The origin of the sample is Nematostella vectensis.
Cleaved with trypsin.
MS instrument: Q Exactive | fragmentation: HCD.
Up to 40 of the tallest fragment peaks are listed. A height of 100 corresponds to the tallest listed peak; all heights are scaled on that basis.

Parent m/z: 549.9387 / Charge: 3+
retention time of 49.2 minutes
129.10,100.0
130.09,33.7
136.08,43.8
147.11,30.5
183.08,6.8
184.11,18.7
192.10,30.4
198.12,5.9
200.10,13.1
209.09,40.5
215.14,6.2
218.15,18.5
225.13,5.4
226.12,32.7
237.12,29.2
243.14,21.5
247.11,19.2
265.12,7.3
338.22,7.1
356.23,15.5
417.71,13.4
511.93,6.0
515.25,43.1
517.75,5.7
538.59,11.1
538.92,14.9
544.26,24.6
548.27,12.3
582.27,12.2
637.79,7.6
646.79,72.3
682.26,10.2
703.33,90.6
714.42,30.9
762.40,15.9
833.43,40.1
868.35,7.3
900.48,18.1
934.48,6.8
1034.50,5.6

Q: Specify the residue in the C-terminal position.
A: K = lysine.

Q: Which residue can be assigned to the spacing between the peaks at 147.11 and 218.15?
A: Here the gap is 71.04, a match for alanine (A) with its residue mass of 71.04.

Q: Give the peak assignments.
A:
- 129.10: y1-18
- 130.09: y1-17
- 147.11: y1
- 218.15: y2
- 225.13: b2-18
- 226.12: b2-17
- 243.14: b2
- 338.22: b3-18
- 356.23: b3
- 417.71: y7^2
- 517.75: y9^2
- 544.26: prec-17^3
- 582.27: y10^2
- 637.79: y11-18^2
- 646.79: y11^2
- 703.33: y12^2
- 1034.50: y9

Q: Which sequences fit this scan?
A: NKIEEAEEREAMAK - almost certain, 99%